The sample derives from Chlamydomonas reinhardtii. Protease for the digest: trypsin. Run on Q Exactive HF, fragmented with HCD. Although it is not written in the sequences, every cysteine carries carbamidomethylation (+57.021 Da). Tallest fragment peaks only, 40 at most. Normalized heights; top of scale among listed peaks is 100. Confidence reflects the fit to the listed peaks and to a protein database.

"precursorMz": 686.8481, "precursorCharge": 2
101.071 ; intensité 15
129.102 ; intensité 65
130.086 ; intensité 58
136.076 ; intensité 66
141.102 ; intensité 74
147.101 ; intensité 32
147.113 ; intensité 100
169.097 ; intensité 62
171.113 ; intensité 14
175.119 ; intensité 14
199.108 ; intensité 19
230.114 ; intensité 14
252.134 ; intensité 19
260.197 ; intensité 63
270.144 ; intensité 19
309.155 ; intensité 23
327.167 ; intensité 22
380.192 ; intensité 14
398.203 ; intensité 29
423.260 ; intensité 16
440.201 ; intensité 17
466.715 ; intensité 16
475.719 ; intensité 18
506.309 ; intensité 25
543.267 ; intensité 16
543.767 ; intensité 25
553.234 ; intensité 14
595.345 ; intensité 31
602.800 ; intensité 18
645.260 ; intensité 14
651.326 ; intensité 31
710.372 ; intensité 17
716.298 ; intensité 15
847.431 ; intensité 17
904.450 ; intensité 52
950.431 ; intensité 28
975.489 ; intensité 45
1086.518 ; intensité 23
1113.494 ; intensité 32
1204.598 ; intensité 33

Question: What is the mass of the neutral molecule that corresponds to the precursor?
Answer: Using (m/z − 1.00728) × 2, the mass is 1371.682 Da.

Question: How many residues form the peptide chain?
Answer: It contains 13 residues.

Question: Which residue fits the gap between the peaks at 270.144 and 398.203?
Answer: Gap: 128.059 | Match: glutamine (Q) | Residue mass: 128.059

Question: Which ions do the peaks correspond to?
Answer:
147.113 y1
260.197 y2
423.260 y3
595.345 y5
710.372 y6
847.431 y7
904.450 y8
975.489 y9
1204.598 y11
602.800 y11 2+
651.326 y12 2+
169.097 b2
270.144 b3
398.203 b4
440.201 b9 2+
950.431 b10
475.719 b10 2+
1113.494 b11
129.102 y1-H2O
130.086 y1-NH3
1086.518 y10-NH3
543.267 y10-H2O 2+
543.767 y10-NH3 2+
252.134 b3-H2O
380.192 b4-H2O
466.715 b10-H2O 2+
141.102 a2
171.113 int(PT-CO)
199.108 int(PT)
230.114 int(TQ)
309.155 int(PTQ-H2O)
327.167 int(PTQ)
101.071 imm. Q
136.076 imm. Y

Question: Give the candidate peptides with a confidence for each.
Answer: APTQAGHDTAYLK (confidence 99%)

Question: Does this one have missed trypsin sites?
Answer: No.

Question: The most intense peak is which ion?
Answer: The peak at m/z 147.113 comes from y1, that is, the last residue (K), charge 1+.